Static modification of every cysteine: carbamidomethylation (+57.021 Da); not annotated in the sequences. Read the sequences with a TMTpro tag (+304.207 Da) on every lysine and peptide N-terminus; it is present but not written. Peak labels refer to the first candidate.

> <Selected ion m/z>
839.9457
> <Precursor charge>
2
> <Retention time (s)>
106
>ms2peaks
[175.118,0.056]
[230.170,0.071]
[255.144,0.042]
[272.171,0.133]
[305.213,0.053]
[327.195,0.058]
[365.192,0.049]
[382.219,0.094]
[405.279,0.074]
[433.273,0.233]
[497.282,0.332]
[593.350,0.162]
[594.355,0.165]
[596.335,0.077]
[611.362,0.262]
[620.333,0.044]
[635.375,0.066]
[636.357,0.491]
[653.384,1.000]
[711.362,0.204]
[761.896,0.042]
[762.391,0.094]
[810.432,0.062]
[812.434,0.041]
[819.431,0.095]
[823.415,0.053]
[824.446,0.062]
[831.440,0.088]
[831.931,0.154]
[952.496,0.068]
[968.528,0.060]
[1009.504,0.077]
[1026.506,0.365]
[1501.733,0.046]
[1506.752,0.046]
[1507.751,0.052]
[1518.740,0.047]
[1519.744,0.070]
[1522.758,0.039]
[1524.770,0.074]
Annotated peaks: y5 = 653.384 | y5-NH3 = 636.357 | b6 = 1026.506 | b1 = 433.273 | b3 = 711.362 | y2 = 272.171 | internal-PQR = 382.219 | b2 = 596.335 | a1 = 405.279 | b4 = 824.446 | y8 = 968.528 | y5^2+ = 327.195 | y1 = 175.118 | whole tag = 305.213 | y2-NH3 = 255.144
Proposed peptide: QYDISDPQRPR
Probability: 0.99
Other possibilities: none close
Precursor mass error: +0.6 ppm | Bond coverage: 7 of 10 | Protein match: Methanethiol oxidase (SELENBP1, Q13228) | Residues: 334-344 | Measured neutral mass: 1677.877 Da | Order not shown by the fragments: S5-D6, P7-R9

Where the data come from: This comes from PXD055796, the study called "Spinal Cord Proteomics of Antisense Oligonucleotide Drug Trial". Sample species: Homo sapiens. Sample conditions: run type: fraction series; material: spinal cord tissue; extract: high-pH reversed-phase peptide fraction; fraction: 55. The proteins had been digested by trypsin. Instrument: Orbitrap Astral (fragmentation by HCD).